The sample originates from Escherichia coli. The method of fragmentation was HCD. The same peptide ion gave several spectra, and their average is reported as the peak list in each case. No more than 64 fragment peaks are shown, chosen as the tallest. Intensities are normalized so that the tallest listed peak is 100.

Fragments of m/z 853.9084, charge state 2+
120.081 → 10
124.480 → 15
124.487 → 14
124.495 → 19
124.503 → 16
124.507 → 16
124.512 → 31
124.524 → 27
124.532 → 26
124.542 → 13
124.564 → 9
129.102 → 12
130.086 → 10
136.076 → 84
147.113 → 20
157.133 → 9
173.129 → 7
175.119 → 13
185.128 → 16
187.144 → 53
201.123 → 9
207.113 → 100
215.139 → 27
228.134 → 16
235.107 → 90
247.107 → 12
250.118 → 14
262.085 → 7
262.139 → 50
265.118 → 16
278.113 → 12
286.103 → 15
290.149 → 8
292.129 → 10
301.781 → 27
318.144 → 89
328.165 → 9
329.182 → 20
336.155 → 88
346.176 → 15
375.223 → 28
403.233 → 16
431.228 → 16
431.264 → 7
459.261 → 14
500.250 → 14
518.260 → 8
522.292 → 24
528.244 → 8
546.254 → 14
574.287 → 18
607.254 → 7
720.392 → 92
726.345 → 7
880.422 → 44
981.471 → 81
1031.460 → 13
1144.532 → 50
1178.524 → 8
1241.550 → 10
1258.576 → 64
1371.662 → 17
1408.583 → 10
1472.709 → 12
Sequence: AYTLNYTC(cam)PTFIDK
Probability correct: 0.99
PTMs: carbamidomethylation on C8
Monoisotopic mass: 1705.8022 Da
Bond coverage: 11 of 13
Organism: Escherichia coli
Stretches of unproven order: A1-Y2, P9-T10
Fragment annotation:
y1 +K 147.113
y2 +D 262.139
y3 +I 375.223
y4 +F 522.292
y6 +PT 720.392
y7 +C(cam) 880.422
y8 +T 981.471
y9 +Y 1144.532
y10 +N 1258.576
y11 +L 1371.662
y12 +T 1472.709
b2 +AY 235.107
b3 +T 336.155
b6 +LNY 726.345
y1-18 129.102
y1-17 130.086
y10-17 1241.550
b3-18 318.144
b4-18 431.228
b5-17 546.254
a2 207.113
int(TL-28) 187.144
int(TL) 215.139
int(LN) 228.134
int(YT-18) 247.107
int(NY-28) 250.118
int(TC(cam)) 262.085
int(YT) 265.118
int(NY) 278.113
int(PTF-18) 328.165
int(TLN) 329.182
int(PTF) 346.176
int(PTFI) 459.261
int(PTFID) 574.287
immonium F 120.081
immonium Y 136.076